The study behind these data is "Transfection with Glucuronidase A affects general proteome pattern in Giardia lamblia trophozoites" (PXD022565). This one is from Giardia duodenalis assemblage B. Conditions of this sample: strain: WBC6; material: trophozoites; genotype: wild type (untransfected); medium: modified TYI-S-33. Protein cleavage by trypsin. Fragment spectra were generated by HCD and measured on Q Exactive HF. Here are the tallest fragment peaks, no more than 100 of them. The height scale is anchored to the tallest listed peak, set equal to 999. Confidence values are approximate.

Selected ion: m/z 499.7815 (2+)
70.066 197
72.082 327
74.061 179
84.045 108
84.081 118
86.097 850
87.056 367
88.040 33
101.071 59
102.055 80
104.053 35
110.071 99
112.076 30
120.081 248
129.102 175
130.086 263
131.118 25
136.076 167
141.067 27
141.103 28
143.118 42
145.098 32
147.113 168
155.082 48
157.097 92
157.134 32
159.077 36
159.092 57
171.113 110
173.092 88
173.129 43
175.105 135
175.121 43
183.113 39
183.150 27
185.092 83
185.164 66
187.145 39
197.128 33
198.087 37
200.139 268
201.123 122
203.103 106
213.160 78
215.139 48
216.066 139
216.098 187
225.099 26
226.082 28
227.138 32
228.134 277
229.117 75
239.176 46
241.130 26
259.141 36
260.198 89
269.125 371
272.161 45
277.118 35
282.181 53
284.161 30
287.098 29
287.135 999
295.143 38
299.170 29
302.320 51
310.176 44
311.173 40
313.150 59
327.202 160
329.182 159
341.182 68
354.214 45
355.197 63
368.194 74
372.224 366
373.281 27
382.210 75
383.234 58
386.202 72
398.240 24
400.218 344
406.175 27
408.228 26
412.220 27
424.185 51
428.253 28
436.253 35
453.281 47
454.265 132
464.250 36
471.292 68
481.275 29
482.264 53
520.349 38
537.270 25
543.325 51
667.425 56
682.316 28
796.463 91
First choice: TTEFFLLK (99%)
PTMs: none; Elemental formula: C49H75N9O13; Calculated mass: 997.5484 Da; Matched intensity: 28%; Bonds covered: 6 of 7; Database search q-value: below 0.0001; Protein: Elongation initiation factor 5C/ EIF4-gamma/eIF5/eIF2b-epsilon initiation factor/C-terminal domain (QR46_1726, A0A132NW34); Location: 192-199; Organism: Giardia duodenalis; Measured neutral mass: 997.548 Da
Assignments:
* 74.061 = a1+
* 84.045 = imm. E-H2O
* 84.081 = imm. K-NH3
* 86.097 = imm. L/I
* 102.055 = imm. E
* 120.081 = imm. F
* 129.102 = y1-H2O+
* 130.086 = y1-NH3+
* 147.113 = y1+
* 175.105 = a2+
* 185.092 = b2-H2O+
* 203.103 = b2+
* 260.198 = y2+
* 373.281 = y3+
* 406.175 = int(EFF-H2O)
* 408.228 = int(FFL)
* 424.185 = int(EFF)
* 520.349 = y4+
* 537.270 = int(EFFL)
* 667.425 = y5+
* 796.463 = y6+